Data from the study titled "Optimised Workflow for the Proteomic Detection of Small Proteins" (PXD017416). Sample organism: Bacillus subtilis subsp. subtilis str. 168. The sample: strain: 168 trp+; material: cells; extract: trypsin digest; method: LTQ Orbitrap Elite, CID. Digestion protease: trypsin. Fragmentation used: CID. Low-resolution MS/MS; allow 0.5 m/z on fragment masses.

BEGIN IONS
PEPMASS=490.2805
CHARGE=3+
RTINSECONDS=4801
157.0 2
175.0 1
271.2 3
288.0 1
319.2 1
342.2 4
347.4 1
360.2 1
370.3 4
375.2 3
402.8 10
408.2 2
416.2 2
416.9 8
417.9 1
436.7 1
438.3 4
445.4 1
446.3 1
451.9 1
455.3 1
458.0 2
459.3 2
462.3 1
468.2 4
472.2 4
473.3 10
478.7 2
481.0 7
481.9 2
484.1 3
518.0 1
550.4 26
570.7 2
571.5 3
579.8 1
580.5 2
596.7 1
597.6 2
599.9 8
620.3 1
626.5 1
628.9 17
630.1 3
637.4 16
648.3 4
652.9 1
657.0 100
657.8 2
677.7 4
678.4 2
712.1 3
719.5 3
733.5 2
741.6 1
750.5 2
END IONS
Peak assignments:
- b3, 271.2
- b4, 370.3
- y10++, 550.4
- y11++, 599.9
- y6, 637.4
- y12++, 657.0
- b7, 719.5
Interpretation: GVNVIHVLGFQSAK
Estimated probability: 0.99
Modified residues: none; Formula: C67H109N19O18; Error: -0.1 ppm; Matched intensity: 53%; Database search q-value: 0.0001